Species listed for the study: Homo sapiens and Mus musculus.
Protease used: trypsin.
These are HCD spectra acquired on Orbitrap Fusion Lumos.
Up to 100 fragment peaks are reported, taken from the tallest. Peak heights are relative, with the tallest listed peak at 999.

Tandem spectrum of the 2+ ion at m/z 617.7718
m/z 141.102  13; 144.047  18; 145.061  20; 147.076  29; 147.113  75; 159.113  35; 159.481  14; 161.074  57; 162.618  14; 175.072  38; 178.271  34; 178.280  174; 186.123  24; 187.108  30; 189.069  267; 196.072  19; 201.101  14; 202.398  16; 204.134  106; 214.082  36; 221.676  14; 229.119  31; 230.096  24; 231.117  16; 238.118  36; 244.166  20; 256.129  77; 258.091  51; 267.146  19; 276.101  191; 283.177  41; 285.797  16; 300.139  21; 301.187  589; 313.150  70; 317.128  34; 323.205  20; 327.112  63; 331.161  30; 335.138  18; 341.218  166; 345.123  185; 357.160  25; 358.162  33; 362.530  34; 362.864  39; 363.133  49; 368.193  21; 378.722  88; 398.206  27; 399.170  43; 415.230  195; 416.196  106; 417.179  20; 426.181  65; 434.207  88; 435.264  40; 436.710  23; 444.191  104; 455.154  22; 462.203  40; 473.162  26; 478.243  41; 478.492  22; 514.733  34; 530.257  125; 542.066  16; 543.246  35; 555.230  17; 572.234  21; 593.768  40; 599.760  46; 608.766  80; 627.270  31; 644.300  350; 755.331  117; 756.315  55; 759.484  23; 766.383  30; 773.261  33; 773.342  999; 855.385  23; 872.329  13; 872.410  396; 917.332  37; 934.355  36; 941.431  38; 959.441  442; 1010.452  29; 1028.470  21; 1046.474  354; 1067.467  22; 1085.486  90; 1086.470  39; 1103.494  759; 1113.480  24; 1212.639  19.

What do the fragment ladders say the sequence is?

The 2+ precursor at m/z 617.7718 corresponds to a neutral mass of 1233.529 Da.

With water plus a proton (19.018) as the starting point, the y ladder from the C-terminus reads:
y1 147.113: +128.095 = K
y2 204.134: +57.021 = G
y3 301.187: +97.053 = P
y4 415.230: +114.043 = N
y5 530.257: +115.027 = D
y6 644.300: +114.043 = N
y7 773.342: +129.042 = E
y8 872.410: +99.068 = V
y9 959.441: +87.031 = S
y10 1046.474: +87.033 = S
y11 1103.494: +57.020 = G
Going from the last y ion to the whole peptide (MH+): 131.04 = M

b series, read from the N-terminus, starting from a proton (1.007):
b2 189.069: +188.062 = a gap that could be G + M, or S + T
b3 276.101: +87.032 = S
b4 363.133: +87.032 = S
b5 462.203: +99.070 = V
b? 934.355: +472.152 = unidentified residues
Last b ion to whole peptide (MH+, less water): 282.17 = unidentified residues

With a calculated mass of 1233.530 Da, MGSSVENDNPGK is the matched peptide.

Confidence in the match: 99%
Identified fragments:
int GS	145.061
int SS-CO	147.076
y1	147.113
a2	161.074
int SS	175.072
y2-H2O	186.123
y2-NH3	187.108
b2	189.069
y2	204.134
int VE	229.119
b3-H2O	258.091
b3	276.101
y3-H2O	283.177
y3	301.187
int GSSV	331.161
a4	335.138
b4-H2O	345.123
b4	363.133
y4-NH3	398.206
y4	415.230
a5	434.207
y8(2+)	436.710
b5-H2O	444.191
b5	462.203
int ENDN	473.162
y10-H2O(2+)	514.733
y5	530.257
y11-H2O(2+)	543.246
precursor-H2O(2+)	608.766
y6-NH3	627.270
y6	644.300
y7-H2O	755.331
y7-NH3	756.315
y7	773.342
y8-NH3	855.385
y8	872.410
b9-NH3	917.332
b9	934.355
y9-H2O	941.431
y9	959.441
y10-H2O	1028.470
y10	1046.474
y11-H2O	1085.486
y11-NH3	1086.470
y11	1103.494